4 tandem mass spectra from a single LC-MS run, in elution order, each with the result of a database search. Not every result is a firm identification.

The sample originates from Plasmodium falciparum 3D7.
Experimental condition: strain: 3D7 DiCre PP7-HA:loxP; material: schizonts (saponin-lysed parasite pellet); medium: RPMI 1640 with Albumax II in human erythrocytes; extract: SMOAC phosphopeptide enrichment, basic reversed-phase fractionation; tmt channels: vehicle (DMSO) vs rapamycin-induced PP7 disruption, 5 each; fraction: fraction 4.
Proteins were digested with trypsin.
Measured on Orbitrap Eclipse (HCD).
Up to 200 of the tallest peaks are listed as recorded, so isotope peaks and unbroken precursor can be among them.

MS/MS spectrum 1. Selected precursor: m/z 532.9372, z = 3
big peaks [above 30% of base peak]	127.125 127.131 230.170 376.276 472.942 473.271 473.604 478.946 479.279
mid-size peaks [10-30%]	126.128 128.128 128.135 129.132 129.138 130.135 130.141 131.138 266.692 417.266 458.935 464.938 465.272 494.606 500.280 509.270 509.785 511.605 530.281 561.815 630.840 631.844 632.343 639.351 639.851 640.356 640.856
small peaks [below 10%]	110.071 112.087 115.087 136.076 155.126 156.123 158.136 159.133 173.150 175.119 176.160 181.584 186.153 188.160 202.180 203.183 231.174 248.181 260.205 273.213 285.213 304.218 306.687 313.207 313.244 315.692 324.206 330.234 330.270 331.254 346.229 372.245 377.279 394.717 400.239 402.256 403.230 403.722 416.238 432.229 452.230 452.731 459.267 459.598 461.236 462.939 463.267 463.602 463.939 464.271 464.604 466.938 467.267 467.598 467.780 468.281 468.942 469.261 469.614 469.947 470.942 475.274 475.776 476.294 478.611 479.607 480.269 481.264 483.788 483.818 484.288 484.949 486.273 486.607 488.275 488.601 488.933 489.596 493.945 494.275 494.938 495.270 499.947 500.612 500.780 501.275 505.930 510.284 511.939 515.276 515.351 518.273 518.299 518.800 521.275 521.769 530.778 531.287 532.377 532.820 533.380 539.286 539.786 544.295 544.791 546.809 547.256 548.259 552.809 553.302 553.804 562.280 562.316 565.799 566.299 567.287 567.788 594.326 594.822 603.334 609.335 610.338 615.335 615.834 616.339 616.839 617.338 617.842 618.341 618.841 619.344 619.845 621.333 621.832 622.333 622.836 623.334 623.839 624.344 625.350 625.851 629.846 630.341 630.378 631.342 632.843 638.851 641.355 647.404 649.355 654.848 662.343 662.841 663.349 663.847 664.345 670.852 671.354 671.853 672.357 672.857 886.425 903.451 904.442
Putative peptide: (+229.16)-M(+15.99)SS(+79.97)YRDRK(+229.16) (probable, 95%)
Modified residues: a TMT 6/10/11-plex tag on the N-terminus, oxidation on M1, phosphorylation on S3 and a TMT 6/10/11-plex tag on K8
Error: +0.1 ppm
Organism: Plasmodium falciparum
Measured neutral mass: 1595.790 Da
Order not fixed by the main ion series: M1-S2
Interpreted peaks: 112.087 immonium R-17, 126.128 reporter ion, 127.125 reporter ion, 127.131 reporter ion, 128.128 reporter ion, 128.135 reporter ion, 129.132 reporter ion, 129.138 reporter ion, 130.135 reporter ion, 130.141 reporter ion, 131.138 reporter ion, 136.076 immonium Y, 230.170 cleaved tag, 231.174 cleaved tag+i, 266.692 y2^2, 315.692 y3-17^2, 324.206 y3^2, 376.276 y1, 377.279 y1+i, 400.239 b2-64, 402.256 y4^2, 475.274 y5-17^2, 475.776 y5-17^2+i, 483.788 y5^2, 484.288 y5^2+i, 500.280 p-98^3, 500.612 p-98^3+i, 511.605 p-64^3, 511.939 p-64^3+i, 515.351 y2-17, 518.299 y6-98^2, 518.800 y6-98^2+i, 561.815 y7-98^2, 562.280 b7-98^2, 562.316 y7-98^2+i, 567.287 y6^2, 567.788 y6^2+i, 630.378 y3-17, 647.404 y3

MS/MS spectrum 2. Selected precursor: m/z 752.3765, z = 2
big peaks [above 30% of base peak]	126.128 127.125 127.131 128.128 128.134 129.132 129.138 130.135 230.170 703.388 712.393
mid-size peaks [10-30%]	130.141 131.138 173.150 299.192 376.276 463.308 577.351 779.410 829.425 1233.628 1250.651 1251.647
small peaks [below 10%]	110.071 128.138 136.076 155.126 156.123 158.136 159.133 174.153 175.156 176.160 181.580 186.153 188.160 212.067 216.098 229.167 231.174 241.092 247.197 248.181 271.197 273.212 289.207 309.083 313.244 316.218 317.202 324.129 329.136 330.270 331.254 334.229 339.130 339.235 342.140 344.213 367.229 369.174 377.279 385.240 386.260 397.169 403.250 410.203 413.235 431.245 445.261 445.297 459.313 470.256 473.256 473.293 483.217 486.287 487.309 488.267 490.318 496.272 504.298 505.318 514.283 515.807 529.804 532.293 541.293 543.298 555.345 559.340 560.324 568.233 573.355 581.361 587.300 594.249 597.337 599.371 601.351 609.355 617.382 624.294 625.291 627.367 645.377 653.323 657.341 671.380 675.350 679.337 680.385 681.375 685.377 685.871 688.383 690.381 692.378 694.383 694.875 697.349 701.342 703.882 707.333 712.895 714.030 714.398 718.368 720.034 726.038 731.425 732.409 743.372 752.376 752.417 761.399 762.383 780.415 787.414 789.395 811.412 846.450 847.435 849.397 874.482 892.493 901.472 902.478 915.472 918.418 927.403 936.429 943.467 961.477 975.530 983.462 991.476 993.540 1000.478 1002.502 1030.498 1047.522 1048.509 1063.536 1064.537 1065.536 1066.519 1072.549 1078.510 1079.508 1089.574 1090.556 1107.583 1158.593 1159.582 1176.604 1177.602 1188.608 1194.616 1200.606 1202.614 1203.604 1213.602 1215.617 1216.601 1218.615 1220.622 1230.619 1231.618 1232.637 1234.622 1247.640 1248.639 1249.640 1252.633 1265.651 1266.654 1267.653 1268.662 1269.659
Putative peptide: (+229.16)-S(+79.97)NTISDNSK(+229.16) (secure, 99%)
Modified residues: a TMT 6/10/11-plex tag on the N-terminus, phosphorylation on S1 and a TMT 6/10/11-plex tag on K9
Error: +0.1 ppm
Organism: Plasmodium falciparum
Measured neutral mass: 1502.738 Da
Order not fixed by the main ion series: none
Interpreted peaks: 126.128 reporter ion, 127.125 reporter ion, 127.131 reporter ion, 128.128 reporter ion, 128.134 reporter ion, 128.138 reporter ion, 129.132 reporter ion, 129.138 reporter ion, 130.135 reporter ion, 130.141 reporter ion, 131.138 reporter ion, 230.170 cleaved tag, 231.174 cleaved tag+i, 369.174 a1, 376.276 y1, 377.279 y1+i, 397.169 b1, 413.235 b2-98, 445.297 y2-18, 463.308 y2, 483.217 a2, 488.267 y7-18^2, 514.283 b3-98, 559.340 y3-18, 560.324 y3-17, 577.351 y3, 594.249 b3-18, 627.367 b4-98, 675.350 y4-17, 692.378 y4, 703.388 p-98^2, 707.333 b4-18, 714.398 b5-98, 743.372 p-18^2, 752.376 p^2, 761.399 y5-18, 762.383 y5-17, 779.410 y5, 780.415 y5+i, 829.425 b6-98, 874.482 y6-18, 892.493 y6, 927.403 b6, 943.467 b7-98, 975.530 y7-18, 993.540 y7, 1030.498 b8-98, 1089.574 y8-18, 1090.556 y8-17, 1107.583 y8

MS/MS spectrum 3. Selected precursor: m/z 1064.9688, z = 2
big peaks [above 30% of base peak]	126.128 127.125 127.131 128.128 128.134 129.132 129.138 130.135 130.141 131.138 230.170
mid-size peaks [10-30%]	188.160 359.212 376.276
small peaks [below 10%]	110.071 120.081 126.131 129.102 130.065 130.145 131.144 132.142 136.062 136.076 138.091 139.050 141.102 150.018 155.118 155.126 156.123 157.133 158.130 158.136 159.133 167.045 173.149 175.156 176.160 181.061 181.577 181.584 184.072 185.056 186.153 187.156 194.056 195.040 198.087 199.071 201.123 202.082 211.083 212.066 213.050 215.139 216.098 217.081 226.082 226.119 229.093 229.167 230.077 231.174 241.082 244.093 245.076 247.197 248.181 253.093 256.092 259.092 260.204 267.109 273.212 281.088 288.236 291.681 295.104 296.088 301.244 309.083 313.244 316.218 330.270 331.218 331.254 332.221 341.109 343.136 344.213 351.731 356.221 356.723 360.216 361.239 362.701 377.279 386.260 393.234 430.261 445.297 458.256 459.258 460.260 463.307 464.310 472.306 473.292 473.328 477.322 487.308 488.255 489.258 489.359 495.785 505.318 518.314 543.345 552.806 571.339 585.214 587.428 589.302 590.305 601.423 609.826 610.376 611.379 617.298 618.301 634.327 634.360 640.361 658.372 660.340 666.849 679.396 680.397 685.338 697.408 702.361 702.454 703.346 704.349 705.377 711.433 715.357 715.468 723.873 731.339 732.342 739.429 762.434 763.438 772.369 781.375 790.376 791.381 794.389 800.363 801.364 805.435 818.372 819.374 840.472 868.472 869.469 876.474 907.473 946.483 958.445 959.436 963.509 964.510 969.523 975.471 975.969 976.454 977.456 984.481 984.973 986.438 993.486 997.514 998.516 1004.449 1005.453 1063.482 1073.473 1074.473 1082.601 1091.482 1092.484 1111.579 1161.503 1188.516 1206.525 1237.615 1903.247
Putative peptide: (+229.16)-EEENSWS(+79.97)NM(+15.99)SFSK(+229.16) (uncertain, 60%); else (+229.16)-EEENSWSNM(+15.99)S(+79.97)FSK(+229.16) (uncertain, 40%)
The site of the modification is ambiguous.
Organism: Plasmodium falciparum
Measured neutral mass: 2127.923 Da
Interpreted peaks (first sequence): 120.081 immonium F, 126.128 reporter ion, 126.131 reporter ion, 127.125 reporter ion, 127.131 reporter ion, 128.128 reporter ion, 128.134 reporter ion, 129.132 reporter ion, 129.138 reporter ion, 130.135 reporter ion, 130.141 reporter ion, 130.145 reporter ion, 131.138 reporter ion, 131.144 reporter ion, 132.142 reporter ion+i, 230.170 cleaved tag, 231.174 cleaved tag+i, 331.218 a1, 332.221 a1+i, 359.212 b1, 360.216 b1+i, 376.276 y1, 377.279 y1+i, 445.297 y2-18, 460.260 a2, 463.307 y2, 464.310 y2+i, 488.255 b2, 489.258 b2+i, 589.302 a3, 590.305 a3+i, 610.376 y3, 611.379 y3+i, 617.298 b3, 618.301 b3+i, 679.396 y4-18, 680.397 y4-18+i, 697.408 y4, 703.346 a4, 704.349 a4+i, 731.339 b4, 732.342 b4+i, 790.376 a5, 791.381 a5+i, 800.363 b5-18, 801.364 b5-18+i, 818.372 b5, 819.374 b5+i, 976.454 a6, 977.456 a6+i, 986.438 b6-18, 1004.449 b6, 1005.453 b6+i, 1073.473 b7-98, 1074.473 b7-98+i

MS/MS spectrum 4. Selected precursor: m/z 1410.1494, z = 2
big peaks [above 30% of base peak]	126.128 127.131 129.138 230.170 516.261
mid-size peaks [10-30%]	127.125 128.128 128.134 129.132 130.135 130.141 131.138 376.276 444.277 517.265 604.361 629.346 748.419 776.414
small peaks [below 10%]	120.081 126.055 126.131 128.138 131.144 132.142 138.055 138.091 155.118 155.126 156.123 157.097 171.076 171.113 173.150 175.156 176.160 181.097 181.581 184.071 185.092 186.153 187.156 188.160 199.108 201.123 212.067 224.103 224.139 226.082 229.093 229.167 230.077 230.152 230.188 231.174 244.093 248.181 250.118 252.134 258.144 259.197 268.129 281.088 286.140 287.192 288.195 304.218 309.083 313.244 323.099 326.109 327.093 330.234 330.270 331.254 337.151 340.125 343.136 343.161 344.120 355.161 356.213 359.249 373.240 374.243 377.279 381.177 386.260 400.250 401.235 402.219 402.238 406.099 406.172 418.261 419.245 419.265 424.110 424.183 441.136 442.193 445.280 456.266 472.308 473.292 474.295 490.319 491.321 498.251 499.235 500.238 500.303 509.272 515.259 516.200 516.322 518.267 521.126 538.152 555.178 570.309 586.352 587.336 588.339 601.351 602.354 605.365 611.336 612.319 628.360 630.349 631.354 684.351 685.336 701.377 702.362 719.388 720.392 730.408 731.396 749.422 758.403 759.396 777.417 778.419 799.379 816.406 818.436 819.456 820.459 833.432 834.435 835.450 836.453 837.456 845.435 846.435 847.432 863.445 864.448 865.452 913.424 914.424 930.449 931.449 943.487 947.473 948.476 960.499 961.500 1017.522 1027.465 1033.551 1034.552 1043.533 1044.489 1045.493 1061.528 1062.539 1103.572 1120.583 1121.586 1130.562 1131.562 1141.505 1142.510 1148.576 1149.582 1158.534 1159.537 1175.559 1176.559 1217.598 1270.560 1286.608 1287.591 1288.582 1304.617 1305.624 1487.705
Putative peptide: (+229.16)-GNDLFSPTSSS(+79.97)IENNNNDNNK(+229.16) (outside chance, 30%); else (+229.16)-GNDLFSPTS(+79.97)SSIENNNNDNNK(+229.16) (outside chance, 25%); else (+229.16)-GNDLFSPTSS(+79.97)SIENNNNDNNK(+229.16) (outside chance, 25%); else (+229.16)-GNDLFSPT(+79.97)SSSIENNNNDNNK(+229.16) (outside chance, 20%)
The site of the modification is ambiguous.
Organism: Plasmodium falciparum
Measured neutral mass: 2818.284 Da
Interpreted peaks (first sequence): 120.081 immonium F, 126.128 reporter ion, 126.131 reporter ion, 127.125 reporter ion, 127.131 reporter ion, 128.128 reporter ion, 128.134 reporter ion, 128.138 reporter ion, 129.132 reporter ion, 129.138 reporter ion, 130.135 reporter ion, 130.141 reporter ion, 131.138 reporter ion, 131.144 reporter ion, 132.142 reporter ion+i, 157.097 internal-SP-28, 171.113 internal-PT-28, 181.097 internal-PT-18, 185.092 internal-SP, 199.108 internal-PT, 226.082 internal-EN-18, 229.093 internal-NN, 230.077 internal-ND, 230.170 cleaved tag, 231.174 cleaved tag+i, 244.093 internal-EN, 259.197 a1, 268.129 internal-SPT-18, 281.088 internal-S(+79.97)I, 286.140 internal-SPT, 287.192 b1, 288.195 b1+i, 343.136 internal-NNN, 343.161 internal-NDL, 344.120 internal-NND, 359.249 y1-17, 373.240 a2, 374.243 a2+i, 376.276 y1, 377.279 y1+i, 401.235 b2, 402.238 b2+i, 472.308 y2-18, 473.292 y2-17, 474.295 y2-17+i, 490.319 y2, 491.321 y2+i, 498.251 b3-18, 499.235 b3-17, 500.238 b3-17+i, 516.261 b3, 517.265 b3+i, 518.267 b3+2i, 586.352 y3-18, 587.336 y3-17, 588.339 y3-17+i, 601.351 a4, 602.354 a4+i, 604.361 y3, 605.365 y3+i, 611.336 b4-18, 612.319 b4-17, 629.346 b4, 630.349 b4+i, 631.354 b4+2i, 701.377 y4-18, 702.362 y4-17, 719.388 y4, 720.392 y4+i, 748.419 a5, 749.422 a5+i, 758.403 b5-18, 776.414 b5, 777.417 b5+i, 778.419 b5+2i, 816.406 y5-17, 833.432 y5, 834.435 y5+i, 835.450 a6, 836.453 a6+i, 837.456 a6+2i, 845.435 b6-18, 846.435 b6-18+i, 847.432 b6-18+2i, 863.445 b6, 864.448 b6+i, 865.452 b6+2i, 930.449 y6-17, 931.449 y6-17+i, 947.473 y6, 948.476 y6+i, 960.499 b7, 961.500 b7+i, 1043.533 b8-18, 1044.489 y7-17, 1045.493 y7-17+i, 1120.583 a9, 1121.586 a9+i, 1130.562 b9-18, 1131.562 b9-18+i, 1148.576 b9, 1149.582 b9+i, 1158.534 y8-17, 1159.537 y8-17+i, 1175.559 y8, 1176.559 y8+i, 1217.598 b10-18